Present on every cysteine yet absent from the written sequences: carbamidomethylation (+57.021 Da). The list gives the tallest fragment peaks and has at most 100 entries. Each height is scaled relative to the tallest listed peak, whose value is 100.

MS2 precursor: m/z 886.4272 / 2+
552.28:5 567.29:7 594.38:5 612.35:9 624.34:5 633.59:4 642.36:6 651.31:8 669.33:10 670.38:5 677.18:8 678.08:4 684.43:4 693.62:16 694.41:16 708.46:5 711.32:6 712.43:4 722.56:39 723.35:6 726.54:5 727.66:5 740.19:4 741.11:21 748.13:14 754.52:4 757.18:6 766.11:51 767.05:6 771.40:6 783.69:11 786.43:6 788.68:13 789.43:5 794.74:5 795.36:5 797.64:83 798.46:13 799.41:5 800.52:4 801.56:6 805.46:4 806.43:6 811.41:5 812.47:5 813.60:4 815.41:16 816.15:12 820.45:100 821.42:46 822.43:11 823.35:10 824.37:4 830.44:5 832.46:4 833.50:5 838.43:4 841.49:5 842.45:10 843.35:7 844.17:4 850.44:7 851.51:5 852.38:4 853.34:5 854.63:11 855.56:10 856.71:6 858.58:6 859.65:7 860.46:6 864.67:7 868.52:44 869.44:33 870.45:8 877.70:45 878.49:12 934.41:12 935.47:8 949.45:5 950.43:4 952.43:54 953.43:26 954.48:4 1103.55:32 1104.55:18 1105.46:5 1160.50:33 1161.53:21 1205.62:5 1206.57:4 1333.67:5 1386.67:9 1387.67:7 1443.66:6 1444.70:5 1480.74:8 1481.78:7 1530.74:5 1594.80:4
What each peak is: y6 820.45; b16²⁺ 797.64; b11 952.43; y14²⁺ 766.11; y6 M+1 821.42; prec-H2O²⁺ 877.70; y13²⁺ 722.56; y10 1160.50; y9 1103.55; b11 M+1 953.43; b15²⁺ 741.11; y10 M+1 1161.53; y9 M+1 1104.55; y15²⁺ 815.41; b11-H2O 934.41; b8 669.33; b7 612.35; y12 1386.67; b15 1480.74; b8-H2O 651.31; b11-H2O M+1 935.47; y12 M+1 1387.67; y4 567.29; b15 M+1 1481.78; y5 723.35; y13 1443.66; a10 795.36; b7-H2O 594.38; b14 1333.67; b13 1205.62; y9²⁺ 552.28; y7 949.45; y13 M+1 1444.70; b8 M+1 670.38; y14 1530.74; b10-H2O 805.46; b13 M+1 1206.57
Peptide: AAVSGPEGPGEPRQFIC
Assignment confidence: secure
Modifications: only the fixed ones
Monoisotopic mass: 1770.8359 Da
Intensity explained: 60%
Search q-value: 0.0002
Observed mass: 1770.840 Da

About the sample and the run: Sample details: run type: standard; material: synthetic tryptic peptide pool. The instrument was Orbitrap Fusion ETD, and the fragmentation method was CID. The fragment scans are low resolution (about ±0.5 m/z). Material: synthetic peptides.